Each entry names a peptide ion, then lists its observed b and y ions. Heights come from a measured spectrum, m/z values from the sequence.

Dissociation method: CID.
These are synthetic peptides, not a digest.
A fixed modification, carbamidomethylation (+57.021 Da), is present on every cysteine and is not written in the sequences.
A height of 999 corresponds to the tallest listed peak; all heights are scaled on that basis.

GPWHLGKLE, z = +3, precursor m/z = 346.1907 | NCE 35
148.0604	10	y1
155.0815	70	b2
239.6135	30	b4^2+
261.1445	10	y2
280.1761	70	y5^2+
296.1555	20	b5^2+
324.6663	30	b6^2+
441.7452	999	y7^2+
445.2558	20	b8^2+
446.2609	80	y4
478.2197	30	b4
490.2716	50	y8^2+
559.3450	60	y5

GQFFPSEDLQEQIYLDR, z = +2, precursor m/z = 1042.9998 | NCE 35
480.2242	83	b4
566.2933	250	y4
793.3515	83	b7
803.3914	416	y13^2+
807.4359	83	y6
876.9256	333	y14^2+
936.4785	166	y7
950.4598	83	y15^2+
1014.4891	583	y16^2+
1021.4625	333	b9
1064.5371	83	y8
1278.5637	83	b11
1292.6481	250	y10
1519.7063	250	b13
1605.7755	999	y13

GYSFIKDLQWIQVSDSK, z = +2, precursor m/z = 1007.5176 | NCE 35
308.1241	30	b3
349.1718	40	y3
436.2038	290	y4
455.1925	60	b4
462.7449	10	b8^2+
481.7507	10	y8^2+
535.2722	200	y5
545.7800	10	y9^2+
568.2766	140	b5
619.8138	20	b10^2+
659.8355	10	y11^2+
663.3308	360	y6
676.3559	20	b11^2+
696.3715	60	b6
723.8830	200	y12^2+
740.3852	30	b12^2+
776.4149	410	y7
780.4250	160	y13^2+
789.9194	60	b13^2+
811.3985	210	b7
833.4354	40	b14^2+
853.9592	170	y14^2+
890.9489	30	b15^2+
897.4753	290	y15^2+
924.4825	280	b8
934.4649	40	b16^2+
962.4942	669	y8
979.0069	150	y16^2+
1052.5411	300	b9
1090.5527	370	y9
1203.6368	460	y10
1238.6205	220	b10
1318.6637	999	y11
1351.7045	509	b11
1446.7587	719	y12
1479.7631	180	b12
1559.8428	120	y13
1578.8315	380	b13
1665.8635	90	b14
1706.9113	20	y14
1780.8905	500	b15
1793.9432	20	y15
1867.9225	30	b16

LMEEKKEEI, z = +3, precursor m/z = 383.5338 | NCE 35
132.1019	40	y1
245.1318	60	b2
259.6447	30	y4^2+
261.1445	20	y2
316.1596	10	b5^2+
323.6921	100	y5^2+
374.1744	160	b3
388.2134	30	y6^2+
390.1871	20	y3
444.7284	20	b7^2+
452.7347	320	y7^2+
503.2170	30	b4
509.2497	120	b8^2+
518.2820	999	y4

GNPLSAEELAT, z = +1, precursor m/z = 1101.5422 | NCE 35
540.2776	10	b6
669.3203	30	b7
720.3410	10	y7
798.3629	80	b8
911.4469	460	b9
930.4778	70	y9
982.4840	999	b10

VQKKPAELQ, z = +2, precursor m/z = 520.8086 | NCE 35
228.1343	420	b2
242.6657	20	b4^2+
260.1605	220	y2
356.2292	50	b3
389.2031	70	y3
391.2320	70	b7^2+
407.2451	100	y7^2+
447.7740	310	b8^2+
460.2402	30	y4
471.2744	330	y8^2+
484.3242	100	b4
557.2930	460	y5
581.3770	10	b5
652.4141	20	b6
685.3879	430	y6
781.4567	240	b7
813.4828	999	y7
894.5407	350	b8

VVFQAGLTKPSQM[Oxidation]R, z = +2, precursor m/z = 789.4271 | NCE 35
474.2711	71	b4
517.2766	71	y9^2+
545.3082	71	b5
616.8244	214	y11^2+
634.2977	999	y5
690.3586	785	y12^2+
715.4138	214	b7
762.3927	428	y6
816.4614	143	b8
863.4404	428	y7
944.5564	71	b9
976.5244	143	y8
1033.5459	500	y9
1104.5830	214	y10

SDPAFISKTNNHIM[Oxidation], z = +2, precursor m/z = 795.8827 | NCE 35
279.1373	20	y2
371.1561	10	b4
416.1962	20	y3
518.2245	70	b5
530.2391	20	y4
610.8082	40	y10^2+
631.3086	80	b6
644.2820	40	y5
646.3268	20	y11^2+
656.8177	70	b12^2+
694.8532	999	y12^2+
713.3597	120	b13^2+
718.3406	30	b7
745.3298	80	y6
873.4247	40	y7
947.4833	40	b9
960.4567	180	y8
1073.5408	100	y9
1175.5691	10	b11
1220.6093	20	y10
1312.6281	30	b12

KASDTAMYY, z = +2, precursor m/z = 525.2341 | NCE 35
182.0812	380	y1
345.1445	669	y2
353.1654	20	b7^2+
402.1983	30	b4
434.6971	200	b8^2+
476.1850	80	y3
503.2460	50	b5
547.2221	30	y4
574.2831	150	b6
648.2698	20	y5
705.3236	999	b7
850.3287	30	y7
868.3869	490	b8

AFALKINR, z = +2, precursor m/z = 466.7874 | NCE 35
175.1190	182	y1
219.1128	327	b2
265.6741	73	y4^2+
289.1619	127	y2
290.1499	527	b3
322.2161	109	y5^2+
322.7101	36	b6^2+
357.7347	999	y6^2+
379.7316	690	b7^2+
402.2459	672	y3
403.2340	218	b4
431.2689	400	y7^2+
530.3409	618	y4
531.3289	200	b5
643.4250	381	y5
644.4130	182	b6
714.4621	381	y6
758.4559	254	b7